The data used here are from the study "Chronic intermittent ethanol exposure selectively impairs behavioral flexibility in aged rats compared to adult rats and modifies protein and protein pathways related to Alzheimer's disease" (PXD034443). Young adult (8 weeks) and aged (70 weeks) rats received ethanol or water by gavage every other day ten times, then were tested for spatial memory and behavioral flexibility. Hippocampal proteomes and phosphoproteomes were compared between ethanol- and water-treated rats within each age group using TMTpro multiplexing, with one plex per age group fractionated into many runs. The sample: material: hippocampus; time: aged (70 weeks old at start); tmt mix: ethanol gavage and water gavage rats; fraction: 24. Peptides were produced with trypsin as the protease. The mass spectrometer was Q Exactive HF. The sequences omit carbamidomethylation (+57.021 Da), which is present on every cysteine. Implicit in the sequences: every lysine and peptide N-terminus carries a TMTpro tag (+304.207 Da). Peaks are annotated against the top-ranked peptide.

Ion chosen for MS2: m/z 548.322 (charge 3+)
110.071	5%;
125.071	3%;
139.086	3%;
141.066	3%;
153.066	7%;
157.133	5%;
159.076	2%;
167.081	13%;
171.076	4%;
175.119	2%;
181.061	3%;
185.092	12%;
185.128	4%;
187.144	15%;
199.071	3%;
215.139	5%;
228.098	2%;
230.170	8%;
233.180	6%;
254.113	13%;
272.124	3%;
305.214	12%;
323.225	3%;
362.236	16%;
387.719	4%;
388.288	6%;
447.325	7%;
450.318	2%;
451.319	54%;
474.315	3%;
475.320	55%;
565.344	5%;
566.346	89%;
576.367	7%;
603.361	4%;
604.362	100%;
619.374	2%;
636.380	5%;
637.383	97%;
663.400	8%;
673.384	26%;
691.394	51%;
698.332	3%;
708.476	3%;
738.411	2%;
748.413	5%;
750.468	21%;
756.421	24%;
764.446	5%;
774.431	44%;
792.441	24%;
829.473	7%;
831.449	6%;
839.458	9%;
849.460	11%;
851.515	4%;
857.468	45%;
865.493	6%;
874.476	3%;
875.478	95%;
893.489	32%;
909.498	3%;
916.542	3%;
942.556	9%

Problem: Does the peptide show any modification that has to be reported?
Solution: No reportable modification.

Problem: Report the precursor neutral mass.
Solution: 1641.944 Da [(m/z − 1.00728) × 3].

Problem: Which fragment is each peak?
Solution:
m/z 451.319: y1 +K
m/z 566.346: y2 +D
m/z 637.383: y3 +A
m/z 750.468: y4 +L
m/z 851.515: y5 +T
m/z 362.236: b1 +G
m/z 475.320: b2 +L
m/z 604.362: b3 +E
m/z 691.394: b4 +S
m/z 792.441: b5 +T
m/z 893.489: b6 +T
m/z 619.374: y3-H2O
m/z 673.384: b4-H2O
m/z 774.431: b5-H2O
m/z 875.478: b6-H2O
m/z 447.325: a2
m/z 576.367: a3
m/z 663.400: a4
m/z 764.446: a5
m/z 865.493: a6
m/z 157.133: int LA-CO
m/z 185.128: int LA
m/z 187.144: int TL-CO
m/z 215.139: int TL
m/z 305.214: tag ion

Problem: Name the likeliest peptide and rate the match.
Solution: GLESTTLADK - 99%

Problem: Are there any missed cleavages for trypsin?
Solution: It has none.

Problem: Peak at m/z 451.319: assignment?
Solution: m/z 451.319 = y1; the last residue (K), charge 1+.

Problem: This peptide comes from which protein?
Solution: Cysteine and glycine-rich protein 1 (Csrp1, P47875), residues 152 to 161.

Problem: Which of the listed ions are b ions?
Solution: b1, b2, b3, b4, b5 and b6.